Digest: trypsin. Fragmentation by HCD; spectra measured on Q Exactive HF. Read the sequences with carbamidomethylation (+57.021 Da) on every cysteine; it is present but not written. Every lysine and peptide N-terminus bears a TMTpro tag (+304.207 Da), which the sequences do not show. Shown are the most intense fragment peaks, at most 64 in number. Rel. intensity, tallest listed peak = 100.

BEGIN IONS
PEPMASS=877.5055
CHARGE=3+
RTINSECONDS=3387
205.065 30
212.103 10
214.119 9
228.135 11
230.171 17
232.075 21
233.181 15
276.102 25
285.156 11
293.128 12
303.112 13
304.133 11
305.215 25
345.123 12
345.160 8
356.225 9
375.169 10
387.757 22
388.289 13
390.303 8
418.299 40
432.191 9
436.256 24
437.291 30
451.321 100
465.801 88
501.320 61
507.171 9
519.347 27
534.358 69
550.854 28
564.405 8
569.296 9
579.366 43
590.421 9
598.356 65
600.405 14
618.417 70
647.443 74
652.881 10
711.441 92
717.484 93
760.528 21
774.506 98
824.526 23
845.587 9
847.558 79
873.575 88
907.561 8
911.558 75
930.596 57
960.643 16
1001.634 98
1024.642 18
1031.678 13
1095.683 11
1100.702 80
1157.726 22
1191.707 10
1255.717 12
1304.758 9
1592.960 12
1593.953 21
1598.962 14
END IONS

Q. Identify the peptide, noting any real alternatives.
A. ITVVGVGAVGM(ox)ACAISILM(ox)K, very high, 99%

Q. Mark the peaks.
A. 205.065 internal GM(ox), 214.119 internal GVG, 228.135 internal VGA, 232.075 internal AC, 276.102 internal GM(ox)A, 285.156 internal GVGA, 303.112 internal ACA, 304.133 internal VGM(ox), 305.215 intact tag, 345.160 internal CAI, 356.225 y3++, 375.169 internal AVGM(ox), 390.303 a1, 418.299 b1, 432.191 internal CAIS, 451.321 y1, 519.347 b2, 534.358 y2-CH4SO, 590.421 a3, 598.356 y2, 600.405 b3-H2O, 618.417 b3, 647.443 y3-CH4SO, 711.441 y3, 717.484 b4, 760.528 y4-CH4SO, 774.506 b5, 824.526 y4, 847.558 y5-CH4SO, 873.575 b6, 911.558 y5, 930.596 b7, 960.643 y6-CH4SO, 1001.634 b8, 1024.642 y6, 1031.678 y7-CH4SO, 1095.683 y7, 1100.702 b9, 1157.726 b10, 1191.707 y8-CH4SO, 1255.717 y8, 1304.758 b11

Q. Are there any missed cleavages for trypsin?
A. Zero missed sites.

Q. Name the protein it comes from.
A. L-lactate dehydrogenase A chain (LDHA, P00338), residues 23 to 42.

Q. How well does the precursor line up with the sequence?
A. +3.1 ppm, based on a calculated m/z of 877.5028.

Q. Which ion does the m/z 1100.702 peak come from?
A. The ion b9 accounts for m/z 1100.702: the first 9 residues (ITVVGVGAV), charge 1+.